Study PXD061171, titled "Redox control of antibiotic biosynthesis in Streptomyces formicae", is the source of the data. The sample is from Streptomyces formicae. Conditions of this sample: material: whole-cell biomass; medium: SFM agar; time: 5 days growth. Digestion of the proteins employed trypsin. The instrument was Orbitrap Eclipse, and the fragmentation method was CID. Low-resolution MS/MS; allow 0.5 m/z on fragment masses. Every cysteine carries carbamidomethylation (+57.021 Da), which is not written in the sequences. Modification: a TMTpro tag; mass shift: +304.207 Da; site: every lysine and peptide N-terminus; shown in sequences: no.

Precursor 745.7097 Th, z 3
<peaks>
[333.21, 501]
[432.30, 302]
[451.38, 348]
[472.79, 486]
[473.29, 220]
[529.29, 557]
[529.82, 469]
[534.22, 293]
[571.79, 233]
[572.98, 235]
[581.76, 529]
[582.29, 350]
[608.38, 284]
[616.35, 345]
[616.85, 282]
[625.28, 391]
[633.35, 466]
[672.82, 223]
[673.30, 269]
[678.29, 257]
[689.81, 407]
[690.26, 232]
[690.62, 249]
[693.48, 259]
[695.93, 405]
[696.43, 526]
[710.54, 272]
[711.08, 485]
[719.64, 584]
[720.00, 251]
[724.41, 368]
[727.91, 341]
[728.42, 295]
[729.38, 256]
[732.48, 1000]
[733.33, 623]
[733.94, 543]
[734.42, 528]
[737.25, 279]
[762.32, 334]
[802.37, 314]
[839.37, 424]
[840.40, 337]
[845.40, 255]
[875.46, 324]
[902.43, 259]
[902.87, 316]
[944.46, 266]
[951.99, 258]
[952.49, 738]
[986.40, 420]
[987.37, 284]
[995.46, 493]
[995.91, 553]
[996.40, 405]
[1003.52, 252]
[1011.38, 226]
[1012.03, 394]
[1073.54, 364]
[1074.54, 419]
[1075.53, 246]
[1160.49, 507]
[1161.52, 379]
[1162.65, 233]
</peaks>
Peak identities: {"333.21": "y3 +SAR", "432.30": "y4 +V", "724.41": "y6 +YE", "839.37": "y7 +D", "986.40": "y8 +F", "1073.54": "y9 +S", "1160.49": "y10 +S", "737.25": "y13^2 +LSL", "762.32": "b5", "875.46": "b6 +L", "581.76": "b9^2 +SLS", "625.28": "b10^2 +S", "902.87": "b14^2", "951.99": "b15^2 +V", "995.91": "b16^2 +S", "571.79": "y10-18^2", "728.42": "y13-18^2", "673.30": "b4-18", "944.46": "b7-18", "572.98": "b9-18^2", "616.35": "b10-18^2 or b3-18", "987.37": "y8 13C", "1161.52": "y10 13C"}
Rank 1: AEEGALSLSSFDYEVSAR (prob. 0.99)
Elemental formula: C91[13C]7H152N22[15N]2O35 | Monoisotopic mass: 2234.1027 Da | Matched intensity: 34% | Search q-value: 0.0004 | Organism: Streptomyces formicae